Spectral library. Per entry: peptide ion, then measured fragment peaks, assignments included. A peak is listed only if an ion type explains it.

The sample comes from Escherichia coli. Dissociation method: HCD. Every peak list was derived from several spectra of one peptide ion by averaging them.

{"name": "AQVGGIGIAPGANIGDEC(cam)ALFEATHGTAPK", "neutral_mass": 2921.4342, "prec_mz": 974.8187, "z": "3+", "mz": [101.071, 110.071, 120.081, 129.102, 130.086, 147.113, 155.082, 169.098, 172.108, 183.076, 200.103, 214.120, 242.151, 244.165, 299.173, 315.203, 340.162, 398.241, 453.246, 473.272, 583.321, 610.332, 711.381, 782.418, 1058.532, 1171.617, 1242.653, 1402.688, 1703.781], "intensity": [22, 26, 29, 21, 10, 22, 22, 11, 13, 24, 100, 14, 13, 37, 23, 11, 58, 11, 27, 25, 10, 28, 17, 18, 26, 14, 13, 13, 23], "assignment": ["immonium Q", "immonium H", "immonium F", "y1-H2O", "y1-NH3", "y1", "int(PG)", "int(AP)", "a2", "b2-NH3", "b2", "int(VGG)", "int(GIA)", "y2", "b3", "y3", "int(PGAN)", "y4-H2O", "int(PGANI)", "y5", "b7", "y6", "y7", "y8", "y10", "y11", "y12", "y13", "y16"]}
Estimated probability: 99%